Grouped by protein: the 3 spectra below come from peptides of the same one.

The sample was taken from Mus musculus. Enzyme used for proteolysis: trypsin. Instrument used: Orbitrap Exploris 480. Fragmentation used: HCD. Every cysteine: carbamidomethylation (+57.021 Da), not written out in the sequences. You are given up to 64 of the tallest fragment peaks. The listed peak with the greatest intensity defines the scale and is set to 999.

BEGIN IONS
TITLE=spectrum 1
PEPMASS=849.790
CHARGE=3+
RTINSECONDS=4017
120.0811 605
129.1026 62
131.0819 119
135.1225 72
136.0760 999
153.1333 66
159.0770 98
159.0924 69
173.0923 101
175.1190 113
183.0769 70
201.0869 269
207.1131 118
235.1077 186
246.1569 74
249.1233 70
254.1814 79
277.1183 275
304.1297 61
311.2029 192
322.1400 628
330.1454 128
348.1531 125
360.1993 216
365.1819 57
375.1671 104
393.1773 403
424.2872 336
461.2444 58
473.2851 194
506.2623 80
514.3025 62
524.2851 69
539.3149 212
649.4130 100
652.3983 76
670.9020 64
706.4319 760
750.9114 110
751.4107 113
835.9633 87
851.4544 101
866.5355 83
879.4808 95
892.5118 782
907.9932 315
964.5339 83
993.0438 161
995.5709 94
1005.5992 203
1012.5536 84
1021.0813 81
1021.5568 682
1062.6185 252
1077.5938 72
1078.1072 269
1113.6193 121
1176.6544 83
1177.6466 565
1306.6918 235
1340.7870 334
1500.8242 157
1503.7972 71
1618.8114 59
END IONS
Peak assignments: 153.1333 (y1 +K[+6.0201]), 254.1814 (y2 +T), 311.2029 (y3 +G), 424.2872 (y4 +L), 539.3149 (y5 +D), 652.3983 (y6 +I), 866.5355 (y8 +TL), 995.5709 (y9 +E), 1340.7870 (y12 +PNK[+6.0201]), 670.9020 (y12^2), 1500.8242 (y13 +C), 750.9114 (y13^2), 835.9633 (y15^2 +GI), 879.4808 (y16^2 +S), 907.9932 (y17^2 +G), 964.5339 (y18^2 +L), 993.0438 (y19^2 +G), 1021.5568 (y20^2 +G), 1078.1072 (y21^2 +L), 1113.6193 (y22^2 +A), 159.0770 (b2 +SA), 322.1400 (b3 +Y), 393.1773 (b4 +A), 506.2623 (b5 +L), 135.1225 (y1-H2O), 1012.5536 (y20-H2O^2), 304.1297 (b3-H2O), 375.1671 (b4-H2O), 131.0819 (a2), 365.1819 (a4), 207.1131 (int. AY-CO), 235.1077 (int. AY), 136.0760 (Imm-Y), 751.4107 (y13^2+i)
Best match: SAYALGGLGSGICPNK[+6.0201]ETLIDLGTK[+6.0201]
How sure: confident, 99%

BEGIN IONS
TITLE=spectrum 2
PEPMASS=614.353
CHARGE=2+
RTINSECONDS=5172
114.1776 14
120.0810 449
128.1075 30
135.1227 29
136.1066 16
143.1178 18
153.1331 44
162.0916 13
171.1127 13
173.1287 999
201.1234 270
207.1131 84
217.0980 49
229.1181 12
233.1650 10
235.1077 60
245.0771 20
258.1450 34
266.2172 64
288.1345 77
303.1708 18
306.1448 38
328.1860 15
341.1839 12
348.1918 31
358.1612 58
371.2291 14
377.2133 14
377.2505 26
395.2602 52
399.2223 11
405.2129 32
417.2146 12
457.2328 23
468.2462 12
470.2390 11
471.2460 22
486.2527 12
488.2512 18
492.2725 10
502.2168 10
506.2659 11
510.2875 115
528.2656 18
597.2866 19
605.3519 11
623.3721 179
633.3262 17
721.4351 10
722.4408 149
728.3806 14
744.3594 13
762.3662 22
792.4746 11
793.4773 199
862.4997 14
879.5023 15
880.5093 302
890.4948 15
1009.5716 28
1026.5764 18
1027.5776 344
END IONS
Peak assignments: 153.1331 (y1 +K[+6.0201]), 266.2172 (y2 +L), 395.2602 (y3 +E), 510.2875 (y4 +D), 623.3721 (y5 +L), 722.4408 (y6 +V), 793.4773 (y7 +A), 880.5093 (y8 +S), 1027.5776 (y9 +F), 201.1234 (b2 +SI), 348.1918 (b3 +F), 506.2659 (b5 +SA), 135.1227 (y1-H2O), 136.1066 (y1-NH3), 377.2505 (y3-H2O), 492.2725 (y4-H2O), 862.4997 (y8-H2O), 1009.5716 (y9-H2O), 417.2146 (b4-H2O), 488.2512 (b5-H2O), 173.1287 (a2), 143.1178 (int. AV-CO), 171.1127 (int. AV), 207.1131 (int. FS-CO), 217.0980 (int. FS-H2O), 229.1181 (int. LD), 235.1077 (int. FS), 245.0771 (int. DE), 258.1450 (int. SAV), 288.1345 (int. FSA-H2O), 306.1448 (int. FSA), 328.1860 (int. VLD), 358.1612 (int. LDE), 371.2291 (int. SAVL), 399.2223 (int. AVLD), 405.2129 (int. FSAV), 457.2328 (int. VLDE), 471.2460 (int. LDEL), 120.0810 (Imm-F)
Best match: SIFSAVLDELK[+6.0201]
How sure: confident, 99%

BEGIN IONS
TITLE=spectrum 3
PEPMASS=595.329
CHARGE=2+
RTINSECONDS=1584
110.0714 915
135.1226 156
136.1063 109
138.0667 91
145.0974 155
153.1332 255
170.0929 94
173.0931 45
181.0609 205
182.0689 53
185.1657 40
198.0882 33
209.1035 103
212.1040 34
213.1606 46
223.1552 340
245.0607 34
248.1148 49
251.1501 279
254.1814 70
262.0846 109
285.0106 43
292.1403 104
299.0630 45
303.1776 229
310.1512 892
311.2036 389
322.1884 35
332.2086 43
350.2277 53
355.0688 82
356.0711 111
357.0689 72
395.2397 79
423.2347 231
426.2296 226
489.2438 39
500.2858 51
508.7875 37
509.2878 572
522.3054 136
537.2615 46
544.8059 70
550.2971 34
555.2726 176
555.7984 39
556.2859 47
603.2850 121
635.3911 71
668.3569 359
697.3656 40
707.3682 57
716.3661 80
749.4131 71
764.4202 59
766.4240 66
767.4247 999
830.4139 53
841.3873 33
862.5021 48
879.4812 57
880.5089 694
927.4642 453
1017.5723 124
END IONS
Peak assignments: 153.1332 (y1 +K[+6.0201]), 254.1814 (y2 +T), 311.2036 (y3 +G), 426.2296 (y4 +D), 555.2726 (y5 +E), 668.3569 (y6 +L), 767.4247 (y7 +V), 880.5089 (y8 +I), 1017.5723 (y9 +H), 509.2878 (y9^2), 544.8059 (y10^2 +A), 173.0931 (b2 +TA), 310.1512 (b3 +H), 423.2347 (b4 +I), 522.3054 (b5 +V), 635.3911 (b6 +L), 135.1226 (y1-H2O), 136.1063 (y1-NH3), 537.2615 (y5-H2O), 749.4131 (y7-H2O), 862.5021 (y8-H2O), 500.2858 (y9-H2O^2), 292.1403 (b3-H2O), 145.0974 (a2), 395.2397 (a4), 185.1657 (int. IV-CO), 209.1035 (int. AH), 213.1606 (int. IV), 223.1552 (int. HI-CO), 251.1501 (int. HI), 322.1884 (int. AHI), 110.0714 (Imm-H)
Best match: TAHIVLEDGTK[+6.0201]
How sure: confident, 99%

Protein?
Carbamoyl-phosphate synthase [ammonia], mitochondrial (Cps1, Q8C196).

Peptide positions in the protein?
TAHIVLEDGTK (45-55), SAYALGGLGSGICPNKETLIDLGTK (588-612), SIFSAVLDELK (1090-1100).

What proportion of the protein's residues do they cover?
47 out of 1500 residues (3%).